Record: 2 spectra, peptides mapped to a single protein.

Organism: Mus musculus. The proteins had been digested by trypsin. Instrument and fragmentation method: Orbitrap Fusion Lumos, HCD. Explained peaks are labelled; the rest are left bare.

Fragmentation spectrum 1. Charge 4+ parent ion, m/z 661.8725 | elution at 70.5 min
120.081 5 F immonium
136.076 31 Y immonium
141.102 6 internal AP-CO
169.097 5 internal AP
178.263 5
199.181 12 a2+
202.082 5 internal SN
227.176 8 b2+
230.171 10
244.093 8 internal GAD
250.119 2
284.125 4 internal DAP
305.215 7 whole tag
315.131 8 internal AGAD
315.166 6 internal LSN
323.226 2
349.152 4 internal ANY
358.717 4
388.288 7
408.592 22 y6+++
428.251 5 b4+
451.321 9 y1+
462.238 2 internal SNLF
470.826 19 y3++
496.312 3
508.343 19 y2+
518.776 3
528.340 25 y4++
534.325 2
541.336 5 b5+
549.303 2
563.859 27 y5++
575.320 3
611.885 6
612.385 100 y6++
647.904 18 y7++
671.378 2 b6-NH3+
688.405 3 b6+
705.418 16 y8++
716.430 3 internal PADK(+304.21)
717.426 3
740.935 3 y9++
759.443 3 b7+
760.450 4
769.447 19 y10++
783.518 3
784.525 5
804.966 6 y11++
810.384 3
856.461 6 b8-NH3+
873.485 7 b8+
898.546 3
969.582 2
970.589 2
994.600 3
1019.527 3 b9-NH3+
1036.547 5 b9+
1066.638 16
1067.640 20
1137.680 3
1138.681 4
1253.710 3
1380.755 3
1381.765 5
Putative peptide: LLSNLFANYAGADAPADK(+304.21)GK(+304.21)
Assignment confidence: 99%
Not ruled out: none

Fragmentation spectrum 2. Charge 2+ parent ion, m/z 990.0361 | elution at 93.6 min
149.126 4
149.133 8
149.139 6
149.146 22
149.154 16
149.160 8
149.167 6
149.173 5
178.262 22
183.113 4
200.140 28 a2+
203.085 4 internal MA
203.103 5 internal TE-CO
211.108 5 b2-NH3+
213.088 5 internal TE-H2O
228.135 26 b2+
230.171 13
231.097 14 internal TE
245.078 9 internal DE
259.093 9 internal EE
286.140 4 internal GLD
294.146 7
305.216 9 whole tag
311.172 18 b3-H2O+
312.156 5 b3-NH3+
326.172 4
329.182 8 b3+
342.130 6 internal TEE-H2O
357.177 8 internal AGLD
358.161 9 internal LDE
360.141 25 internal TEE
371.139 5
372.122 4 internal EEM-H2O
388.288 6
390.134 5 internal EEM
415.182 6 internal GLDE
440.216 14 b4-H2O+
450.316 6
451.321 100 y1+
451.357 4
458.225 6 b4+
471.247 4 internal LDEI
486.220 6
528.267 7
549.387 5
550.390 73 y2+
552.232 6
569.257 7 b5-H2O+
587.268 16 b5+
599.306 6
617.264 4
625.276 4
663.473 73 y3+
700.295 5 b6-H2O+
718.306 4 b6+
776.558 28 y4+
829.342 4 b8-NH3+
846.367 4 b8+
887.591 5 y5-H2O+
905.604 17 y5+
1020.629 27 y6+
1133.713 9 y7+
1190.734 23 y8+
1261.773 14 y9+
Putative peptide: NLTEEMAGLDEIIVK(+304.21)
Assignment confidence: 99%
Not ruled out: none

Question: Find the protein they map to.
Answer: Myosin-7 (Myh7, Q91Z83).